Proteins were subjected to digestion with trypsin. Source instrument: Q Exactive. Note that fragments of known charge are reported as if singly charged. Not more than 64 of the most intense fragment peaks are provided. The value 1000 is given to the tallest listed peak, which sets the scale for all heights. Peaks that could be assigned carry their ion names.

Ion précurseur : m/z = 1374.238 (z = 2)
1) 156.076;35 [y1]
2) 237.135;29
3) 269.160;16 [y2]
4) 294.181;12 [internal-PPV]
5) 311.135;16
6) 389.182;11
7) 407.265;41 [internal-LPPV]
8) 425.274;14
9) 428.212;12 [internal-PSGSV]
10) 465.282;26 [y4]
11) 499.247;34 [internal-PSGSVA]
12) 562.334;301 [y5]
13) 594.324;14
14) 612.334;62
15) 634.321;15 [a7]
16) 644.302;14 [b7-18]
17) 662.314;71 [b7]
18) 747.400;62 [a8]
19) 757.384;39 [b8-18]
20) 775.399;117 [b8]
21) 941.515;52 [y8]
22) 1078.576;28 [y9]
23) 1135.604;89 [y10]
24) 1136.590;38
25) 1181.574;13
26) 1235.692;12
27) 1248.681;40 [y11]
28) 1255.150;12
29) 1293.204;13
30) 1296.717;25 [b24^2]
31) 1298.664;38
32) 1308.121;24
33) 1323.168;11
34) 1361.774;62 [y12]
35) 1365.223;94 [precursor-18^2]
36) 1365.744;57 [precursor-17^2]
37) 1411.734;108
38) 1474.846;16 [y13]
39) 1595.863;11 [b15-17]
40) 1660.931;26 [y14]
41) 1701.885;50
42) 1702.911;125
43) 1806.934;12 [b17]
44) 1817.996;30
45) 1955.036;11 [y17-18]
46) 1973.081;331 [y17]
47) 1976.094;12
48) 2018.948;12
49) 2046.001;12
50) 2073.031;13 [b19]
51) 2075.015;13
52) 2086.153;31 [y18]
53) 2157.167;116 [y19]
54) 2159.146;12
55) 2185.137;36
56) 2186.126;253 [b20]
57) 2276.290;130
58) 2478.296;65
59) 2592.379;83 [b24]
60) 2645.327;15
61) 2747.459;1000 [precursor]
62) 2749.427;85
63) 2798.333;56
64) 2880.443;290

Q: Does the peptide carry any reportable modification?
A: No, none.

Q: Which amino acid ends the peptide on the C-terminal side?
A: H = histidine.

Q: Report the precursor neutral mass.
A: M = (m/z − 1.00728) × 2 = 2746.461 Da.

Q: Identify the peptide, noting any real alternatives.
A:
#1 YPSGSVALPSQWLLIGHHELPPVLH, probability 99%

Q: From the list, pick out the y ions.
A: y1, y2, y4, y5, y8, y9, y10, y11, y12, y13, y14, y17, y18 and y19.

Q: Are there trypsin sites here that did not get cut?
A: The peptide contains none.

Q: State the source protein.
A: Serine/threonine-protein kinase/endoribonuclease IRE2 (ERN2, Q76MJ5), residues 346 to 370.